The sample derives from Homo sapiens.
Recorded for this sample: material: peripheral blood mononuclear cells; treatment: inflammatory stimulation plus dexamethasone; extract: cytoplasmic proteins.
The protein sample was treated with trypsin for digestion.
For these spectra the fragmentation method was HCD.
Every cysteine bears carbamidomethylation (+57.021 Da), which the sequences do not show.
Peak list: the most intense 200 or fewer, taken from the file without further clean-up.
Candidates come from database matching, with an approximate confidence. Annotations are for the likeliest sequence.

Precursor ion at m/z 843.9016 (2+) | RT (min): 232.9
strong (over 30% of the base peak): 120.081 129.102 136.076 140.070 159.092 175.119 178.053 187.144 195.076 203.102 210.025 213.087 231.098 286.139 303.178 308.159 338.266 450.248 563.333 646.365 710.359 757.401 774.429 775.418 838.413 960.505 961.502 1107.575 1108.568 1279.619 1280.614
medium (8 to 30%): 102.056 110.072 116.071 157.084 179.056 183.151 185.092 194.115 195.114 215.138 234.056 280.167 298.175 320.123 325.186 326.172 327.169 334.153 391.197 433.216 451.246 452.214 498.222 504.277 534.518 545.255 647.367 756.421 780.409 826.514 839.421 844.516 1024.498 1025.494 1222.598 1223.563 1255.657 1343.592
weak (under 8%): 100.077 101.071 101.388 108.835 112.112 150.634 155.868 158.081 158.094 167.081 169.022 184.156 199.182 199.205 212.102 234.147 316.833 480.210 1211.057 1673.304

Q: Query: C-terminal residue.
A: That is arginine (R).

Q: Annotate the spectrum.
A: y1 at 175.119 | y2 at 303.178 | y3 at 450.248 | y4 at 563.333 | y5 at 710.359 | y6 at 838.413 | y7 at 1024.498 | b2 at 231.098 | y1-NH3 at 158.094 | y3-NH3 at 433.216 | y5-CH4SO at 646.365 | y6-CH4SO at 774.429 | y7-CH4SO at 960.505 | y8-CH4SO at 1107.575 | y9-CH4SO at 1222.598 | y10-CH4SO at 1279.619 | b2-H2O at 213.087 | b3-H2O at 326.172 | b5-H2O at 498.222 | a1 at 102.056 | a2 at 203.102 | internal IGD at 286.139 | internal GDF at 320.123 | imm(Q) at 101.071 | imm(F) at 120.081 | imm(W) at 159.092 | y5-CH4SO 13C at 647.367 | y6 13C at 839.421 | y7-CH4SO 13C at 961.502 | y7 13C at 1025.494 | y10-CH4SO 13C at 1280.614

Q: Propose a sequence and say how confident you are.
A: ETIGDFWQM(+15.99)IFQR - near certain

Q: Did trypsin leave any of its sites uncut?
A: Zero.